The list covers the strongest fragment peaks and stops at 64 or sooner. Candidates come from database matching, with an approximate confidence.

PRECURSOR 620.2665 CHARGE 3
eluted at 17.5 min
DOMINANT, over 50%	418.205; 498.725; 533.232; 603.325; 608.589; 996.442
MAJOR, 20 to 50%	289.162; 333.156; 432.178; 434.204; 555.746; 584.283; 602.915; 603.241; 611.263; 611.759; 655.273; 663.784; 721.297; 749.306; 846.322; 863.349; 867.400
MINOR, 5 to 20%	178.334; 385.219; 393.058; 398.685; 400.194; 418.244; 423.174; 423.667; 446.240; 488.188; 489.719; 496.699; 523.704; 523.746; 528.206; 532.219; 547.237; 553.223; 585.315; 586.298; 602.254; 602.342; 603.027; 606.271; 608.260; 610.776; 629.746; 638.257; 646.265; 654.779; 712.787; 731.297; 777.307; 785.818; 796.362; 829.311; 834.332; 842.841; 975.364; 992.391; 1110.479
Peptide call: IAHFDPDAENESDENR (confidence 99%)
Mods: none | Error: +0.6 ppm | Share of listed intensity explained: 70% | Cleavages seen: 9 of 15 | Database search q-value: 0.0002 | Neutral mass: 1857.778 Da | Order not fixed by the main ion series: I1-D5, P6-D7, E11-S12
Peak assignments:
b9^2	498.725
y3	418.205
b9	996.442
y4	533.232
b10^2	555.746
y7	863.349
y6	749.306
b8	867.400
b12^2	663.784
y7^2	432.178
b11-NH3^2	611.759
y5-NH3	603.241
b12-NH3^2	655.273
b11-H2O^2	611.263
b5	584.283
y2	289.162
b8^2	434.204
b13^2	721.297
y7-NH3	846.322
y5-H2O	602.254
b7	796.362
b9-H2O^2	489.719
y7-H2O^2	423.174
y9-NH3^2	523.704
y7-NH3^2	423.667
b10-NH3^2	547.237
b14^2	785.818
b12-H2O^2	654.779
b7^2	398.685
y8^2	496.699
b14-NH3^2	777.307
b10	1110.479
b13-NH3^2	712.787
y11-NH3^2	629.746
y11^2	638.257
y8-NH3^2	488.188
y6-H2O	731.297
b15-NH3^2	834.332
b15^2	842.841
y8-NH3	975.364
y8	992.391
y3-H2O	400.194
y9^2	532.219

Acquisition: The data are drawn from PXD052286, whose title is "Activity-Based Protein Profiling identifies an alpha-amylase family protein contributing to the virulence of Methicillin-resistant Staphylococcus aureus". Source species: Staphylococcus aureus. Activity-based protein profiling was used to find active retaining glycosidases in methicillin-resistant Staphylococcus aureus as possible drug targets. Live USA300 JE2 cells were labelled with a cocktail of three biotinylated glycosidase probes or with DMSO vehicle, in three biological replicates, and the probe-bound proteins were enriched on streptavidin and identified by LC-MS/MS. Candidate enzymes were then tested by CRISPRi silencing for growth, biofilm formation and virulence. The sample: strain: USA300 JE2; material: cells; medium: tryptic soy agar with 100 mM MgCl2; time: 24 h growth; extract: streptavidin enrichment of probe-labelled proteins. The sample was digested using trypsin. Recorded with CID fragmentation (instrument: LTQ Orbitrap).